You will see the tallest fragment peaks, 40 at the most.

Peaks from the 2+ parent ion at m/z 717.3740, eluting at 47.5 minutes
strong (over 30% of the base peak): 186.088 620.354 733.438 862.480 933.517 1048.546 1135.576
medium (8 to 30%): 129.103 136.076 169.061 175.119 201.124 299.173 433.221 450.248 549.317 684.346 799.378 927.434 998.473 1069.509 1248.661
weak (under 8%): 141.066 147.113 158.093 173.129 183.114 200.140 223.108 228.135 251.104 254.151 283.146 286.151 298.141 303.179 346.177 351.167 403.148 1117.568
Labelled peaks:
- 175.119: y1 +R
- 303.179: y2 +Q
- 450.248: y3 +F
- 549.317: y4 +V
- 620.354: y5 +A
- 733.438: y6 +I
- 862.480: y7 +E
- 933.517: y8 +A
- 1048.546: y9 +D
- 1135.576: y10 +S
- 1248.661: y11 +L
- 186.088: b2 +AN
- 299.173: b3 +L
- 286.151: y2-NH3
- 433.221: y3-NH3
- 1117.568: y10-H2O
- 169.061: b2-NH3
- 158.093: a2
- 173.129: int. LS-CO
- 183.114: int. LS-H2O
- 200.140: int. NL-CO
- 201.124: int. LS
- 228.135: int. NL
- 403.148: int. SDAE
Best hit: ANLSDAEIAVFQR
Posterior probability: 99%
Calculated mass: 1432.7310 Da | Intensity explained: 81% | Cleavages seen: 11 of 12 | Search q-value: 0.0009 | Order not fixed by the main ion series: A1-N2

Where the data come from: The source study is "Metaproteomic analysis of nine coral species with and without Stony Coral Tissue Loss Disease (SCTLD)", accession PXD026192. Sample conditions: organism: Pseudodiploria strigosa; material: coral nubbin (tissue with skeleton). The protease used was trypsin. Instrument of acquisition: Orbitrap Fusion Lumos.